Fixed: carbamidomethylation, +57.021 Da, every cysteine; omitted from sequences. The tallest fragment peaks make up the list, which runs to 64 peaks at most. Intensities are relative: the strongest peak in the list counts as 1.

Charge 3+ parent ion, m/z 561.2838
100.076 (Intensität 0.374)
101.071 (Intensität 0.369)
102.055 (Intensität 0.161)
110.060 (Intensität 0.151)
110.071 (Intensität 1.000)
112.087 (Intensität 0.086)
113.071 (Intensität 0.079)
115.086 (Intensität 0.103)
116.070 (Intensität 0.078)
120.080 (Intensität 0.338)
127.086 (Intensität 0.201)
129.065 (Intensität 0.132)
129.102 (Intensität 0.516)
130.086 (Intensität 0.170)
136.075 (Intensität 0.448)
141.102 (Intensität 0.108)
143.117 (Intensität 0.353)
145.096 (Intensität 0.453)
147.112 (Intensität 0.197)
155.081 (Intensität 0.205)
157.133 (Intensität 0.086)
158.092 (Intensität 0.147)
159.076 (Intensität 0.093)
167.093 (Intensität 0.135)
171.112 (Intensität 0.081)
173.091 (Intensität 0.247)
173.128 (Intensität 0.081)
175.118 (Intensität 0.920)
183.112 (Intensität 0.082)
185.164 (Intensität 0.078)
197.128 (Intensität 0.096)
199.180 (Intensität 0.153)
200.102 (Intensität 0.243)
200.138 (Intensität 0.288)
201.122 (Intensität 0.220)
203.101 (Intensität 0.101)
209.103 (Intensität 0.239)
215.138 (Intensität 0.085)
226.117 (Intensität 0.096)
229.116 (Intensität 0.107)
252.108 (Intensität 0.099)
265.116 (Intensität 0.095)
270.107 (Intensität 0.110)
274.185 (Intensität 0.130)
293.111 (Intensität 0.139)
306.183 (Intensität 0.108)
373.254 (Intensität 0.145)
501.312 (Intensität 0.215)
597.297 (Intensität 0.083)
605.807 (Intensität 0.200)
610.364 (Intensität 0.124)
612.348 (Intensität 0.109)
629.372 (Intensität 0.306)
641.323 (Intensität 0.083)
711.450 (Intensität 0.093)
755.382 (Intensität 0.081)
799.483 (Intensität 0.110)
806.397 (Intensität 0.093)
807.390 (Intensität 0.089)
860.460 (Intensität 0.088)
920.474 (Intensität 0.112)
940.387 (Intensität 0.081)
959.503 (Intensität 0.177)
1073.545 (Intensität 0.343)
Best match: ATDIAHNCGLQQVVR (almost certain)
Molecular formula: C69H116N24O23S; Error: -4.2 ppm; Explained intensity: 54%; Cleavages seen: 12 of 14; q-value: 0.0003; Residues the ladder does not order: A1-T2, D3-I4
Assigned peaks:
101.071,immonium Q
110.071,immonium H
112.087,immonium R-NH3
143.117,int. GL-CO
145.096,a2
155.081,b2-H2O
158.092,y1-NH3
171.112,int. GL
173.091,b2
175.118,y1
201.122,int. DI-CO
209.103,int. AH
229.116,int. DI
252.108,int. HN
270.107,b3-H2O
274.185,y2
373.254,y3
501.312,y4
597.297,y10-NH3^2
605.807,y10^2
612.348,y5-NH3
629.372,y5
641.323,y11^2
755.382,y13^2
799.483,y7
940.387,b9
959.503,y8
1073.545,y9

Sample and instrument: Enzymatic digestion was performed using trypsin. The instrument in this experiment was Q Exactive HF; ions were fragmented by HCD.